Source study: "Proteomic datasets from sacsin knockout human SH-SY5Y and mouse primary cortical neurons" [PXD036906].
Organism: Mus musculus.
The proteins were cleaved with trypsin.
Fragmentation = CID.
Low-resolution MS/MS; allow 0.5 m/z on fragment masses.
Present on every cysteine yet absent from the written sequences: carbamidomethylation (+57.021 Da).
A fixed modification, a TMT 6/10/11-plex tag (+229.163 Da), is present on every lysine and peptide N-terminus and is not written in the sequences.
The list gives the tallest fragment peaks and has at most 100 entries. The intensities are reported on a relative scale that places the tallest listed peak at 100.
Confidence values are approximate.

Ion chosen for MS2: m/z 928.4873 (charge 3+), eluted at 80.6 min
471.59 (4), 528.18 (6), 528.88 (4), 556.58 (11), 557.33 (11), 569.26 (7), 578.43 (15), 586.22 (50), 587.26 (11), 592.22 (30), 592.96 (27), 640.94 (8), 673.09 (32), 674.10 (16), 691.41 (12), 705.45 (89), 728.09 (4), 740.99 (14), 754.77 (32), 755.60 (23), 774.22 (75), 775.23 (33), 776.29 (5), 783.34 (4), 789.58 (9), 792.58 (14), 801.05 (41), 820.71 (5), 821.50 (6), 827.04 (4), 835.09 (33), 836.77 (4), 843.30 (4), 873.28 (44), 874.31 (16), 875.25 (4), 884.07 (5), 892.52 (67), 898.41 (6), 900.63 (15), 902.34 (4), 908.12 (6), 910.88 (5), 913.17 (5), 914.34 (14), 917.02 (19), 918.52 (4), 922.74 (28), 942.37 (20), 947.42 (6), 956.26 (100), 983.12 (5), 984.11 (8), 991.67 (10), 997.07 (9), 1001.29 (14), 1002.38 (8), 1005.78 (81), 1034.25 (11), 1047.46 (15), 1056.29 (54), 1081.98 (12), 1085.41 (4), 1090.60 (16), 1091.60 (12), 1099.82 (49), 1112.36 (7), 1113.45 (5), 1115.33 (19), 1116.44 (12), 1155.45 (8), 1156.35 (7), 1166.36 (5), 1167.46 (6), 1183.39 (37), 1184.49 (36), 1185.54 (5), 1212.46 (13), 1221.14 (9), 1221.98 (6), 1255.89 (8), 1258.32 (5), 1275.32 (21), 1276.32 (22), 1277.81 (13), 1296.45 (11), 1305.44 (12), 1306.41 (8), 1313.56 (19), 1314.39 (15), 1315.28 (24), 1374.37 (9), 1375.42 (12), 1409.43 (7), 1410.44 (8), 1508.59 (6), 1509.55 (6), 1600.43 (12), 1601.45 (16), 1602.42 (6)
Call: LSRPGMALGAPEVCNQVTSPQSVR, 99%
Elemental formula: C114[13C]4H200N35[15N]O37S2 | Calculated mass: 2782.4421 Da | Intensity explained: 60% | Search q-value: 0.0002 | Stretches of unproven order: S2-A7, S19-V23
Fragment ions:
| m/z | ion |
|---|---|
| 673.09 | y6 |
| 774.22 | y7 |
| 873.28 | y8 |
| 1001.29 | y9 |
| 1115.33 | y10 |
| 1275.32 | y11 |
| 1374.37 | y12 |
| 1600.43 | y14 |
| 801.05 | y14++ |
| 1221.14 | y23++ |
| 942.37 | b7 |
| 471.59 | b7++ |
| 528.18 | b8++ |
| 1112.36 | b9 |
| 556.58 | b9++ |
| 1183.39 | b10 |
| 592.22 | b10++ |
| 640.94 | b11++ |
| 1409.43 | b12 |
| 705.45 | b12++ |
| 1508.59 | b13 |
| 754.77 | b13++ |
| 835.09 | b14++ |
| 956.26 | b16++ |
| 1005.78 | b17++ |
| 1056.29 | b18++ |
| 1305.44 | b23++ |
| 1258.32 | y11-NH3 |
| 914.34 | a7 |
| 586.22 | y5 or b3 |
| 1090.60 | b19-H2O++ or y21-H2O++ |
| 1099.82 | y21++ or b19++ |
| 674.10 | y6 isotope |
| 775.23 | y7 isotope |
| 874.31 | y8 isotope |
| 1002.38 | y9 isotope |
| 1113.45 | b9 isotope |
| 1116.44 | y10 isotope |
| 1509.55 | b13 isotope |